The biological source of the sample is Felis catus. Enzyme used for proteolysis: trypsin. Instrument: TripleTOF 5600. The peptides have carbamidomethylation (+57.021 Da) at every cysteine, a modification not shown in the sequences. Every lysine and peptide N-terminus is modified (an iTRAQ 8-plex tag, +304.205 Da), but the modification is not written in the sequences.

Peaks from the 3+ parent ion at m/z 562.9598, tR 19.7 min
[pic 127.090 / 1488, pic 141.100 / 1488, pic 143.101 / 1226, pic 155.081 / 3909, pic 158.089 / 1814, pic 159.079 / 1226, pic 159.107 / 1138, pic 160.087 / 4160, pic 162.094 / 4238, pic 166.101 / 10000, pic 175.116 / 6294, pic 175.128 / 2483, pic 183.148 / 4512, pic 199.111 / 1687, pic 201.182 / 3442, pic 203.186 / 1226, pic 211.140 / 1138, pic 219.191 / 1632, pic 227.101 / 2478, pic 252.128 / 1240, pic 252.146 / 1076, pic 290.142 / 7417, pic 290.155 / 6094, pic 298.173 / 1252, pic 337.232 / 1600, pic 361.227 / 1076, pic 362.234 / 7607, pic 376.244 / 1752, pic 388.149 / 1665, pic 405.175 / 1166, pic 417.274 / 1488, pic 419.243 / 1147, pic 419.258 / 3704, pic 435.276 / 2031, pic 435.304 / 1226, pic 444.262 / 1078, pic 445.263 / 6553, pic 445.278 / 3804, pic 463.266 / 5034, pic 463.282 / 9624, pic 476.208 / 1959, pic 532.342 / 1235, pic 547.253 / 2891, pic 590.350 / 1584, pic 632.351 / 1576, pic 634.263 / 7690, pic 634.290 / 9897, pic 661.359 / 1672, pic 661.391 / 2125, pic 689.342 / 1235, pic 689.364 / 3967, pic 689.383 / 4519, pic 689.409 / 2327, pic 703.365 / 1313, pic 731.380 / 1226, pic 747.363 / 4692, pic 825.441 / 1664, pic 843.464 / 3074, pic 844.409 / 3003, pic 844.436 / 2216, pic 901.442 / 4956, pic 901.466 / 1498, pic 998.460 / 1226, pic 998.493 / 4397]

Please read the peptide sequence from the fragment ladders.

Taking the precursor at m/z 562.9598 with its charge of 3+, we get a neutral mass of 1685.858 Da.

From a start of water plus a proton (19.018), the y ions read from the C-terminal end:
y1 175.116: +156.098 = R
y2 290.142: +115.026 = D
y3 405.175: +115.033 = D
y4 476.208: +71.033 = A
y5 547.253: +71.045 = A
y6 634.290: +87.037 = S
y7 747.363: +113.073 = L/I
y8 844.409: +97.046 = P
y9 901.442: +57.033 = G
y10 998.493: +97.051 = P
Last y -> MH+ (whole peptide): 688.37 = a stretch of undetermined residues

b ions: N-terminus first, starting mass one proton (1.007):
b1 362.234: +361.227 = G with the terminal +304.21
b2 463.282: +101.048 = T
b4 689.383: +226.101 = a gap (could be E + P, in either order)
b6 843.464: +154.081 = a gap (could be G + P, in either order)

That gives GT[gap 226.101]PGPLSAADDR; these steps do not settle the rest. Mass does not tell L from I, so L stands for either.

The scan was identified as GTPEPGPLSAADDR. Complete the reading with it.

226.101 Da is PE, whose residues add up to 226.095.
The whole peptide comes to 1685.853 Da, against 1685.858 measured.

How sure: 99%
Identified fragments:
175.12: y1
290.14: y2
405.18: y3
476.21: y4
547.25: y5
634.29: y6
747.36: y7
844.41: y8
901.44: y9
998.49: y10
362.23: b1
463.28: b2
689.38: b4
843.46: b6
158.09: y1-17
388.15: y3-17
445.28: b2-18
825.44: b6-18
532.34: a3
155.08: internal-PG
227.10: internal-PE